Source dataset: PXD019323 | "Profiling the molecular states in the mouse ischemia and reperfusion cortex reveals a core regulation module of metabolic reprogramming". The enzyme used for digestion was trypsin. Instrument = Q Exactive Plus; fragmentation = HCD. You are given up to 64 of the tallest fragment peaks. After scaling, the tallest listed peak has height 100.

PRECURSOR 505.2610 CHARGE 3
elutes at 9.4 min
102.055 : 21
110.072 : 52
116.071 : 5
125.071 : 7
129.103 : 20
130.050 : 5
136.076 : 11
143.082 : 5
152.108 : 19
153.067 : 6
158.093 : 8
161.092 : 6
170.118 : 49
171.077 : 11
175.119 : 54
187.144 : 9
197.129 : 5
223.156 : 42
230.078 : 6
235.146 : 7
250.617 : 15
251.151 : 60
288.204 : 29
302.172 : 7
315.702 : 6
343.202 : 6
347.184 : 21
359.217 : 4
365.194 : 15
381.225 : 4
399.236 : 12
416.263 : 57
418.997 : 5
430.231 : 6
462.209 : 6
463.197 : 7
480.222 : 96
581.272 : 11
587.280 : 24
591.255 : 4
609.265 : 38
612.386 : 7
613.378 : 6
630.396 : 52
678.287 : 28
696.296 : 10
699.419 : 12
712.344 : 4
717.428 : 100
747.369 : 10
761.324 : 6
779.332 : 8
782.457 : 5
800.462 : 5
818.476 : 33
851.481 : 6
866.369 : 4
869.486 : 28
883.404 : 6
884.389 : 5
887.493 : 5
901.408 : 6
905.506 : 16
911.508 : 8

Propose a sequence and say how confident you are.
  HLNDESTSK[hydroxyisobutyryl]QIR (fairly confident)

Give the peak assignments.
m/z 102.055: immonium E
m/z 110.072: immonium H
m/z 158.093: y1-NH3
m/z 175.119: y1
m/z 223.156: a2
m/z 230.078: ND internal
m/z 251.151: b2
m/z 288.204: y2
m/z 302.172: SK[hydroxyisobutyryl] internal
m/z 315.702: y4 2+
m/z 347.184: b3-H2O
m/z 359.217: y5 2+
m/z 365.194: b3
m/z 399.236: y3-NH3
m/z 416.263: y3
m/z 430.231: SK[hydroxyisobutyryl]Q internal
m/z 462.209: b4-H2O
m/z 463.197: b4-NH3
m/z 480.222: b4
m/z 581.272: a5
m/z 591.255: b5-H2O
m/z 609.265: b5
m/z 612.386: y4-H2O
m/z 630.396: y4
m/z 678.287: b6-H2O
m/z 696.296: b6
m/z 699.419: y5-H2O
m/z 717.428: y5
m/z 779.332: b7-H2O
m/z 800.462: y6-H2O
m/z 818.476: y6
m/z 866.369: b8-H2O
m/z 887.493: y7-H2O
m/z 905.506: y7

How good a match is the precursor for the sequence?
The calculated m/z equals 505.2584; accordingly, the error equals +5.2 ppm.

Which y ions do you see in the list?
y1, y2, y3, y4, y5, y6 and y7.

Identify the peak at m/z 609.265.
Peak at m/z 609.265, assigned b5: the first 5 residues (HLNDE), charge 1+.

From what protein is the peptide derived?
CYFIP-related Rac1 interactor A (Cyria, Q8BHZ0), residues 308 to 319.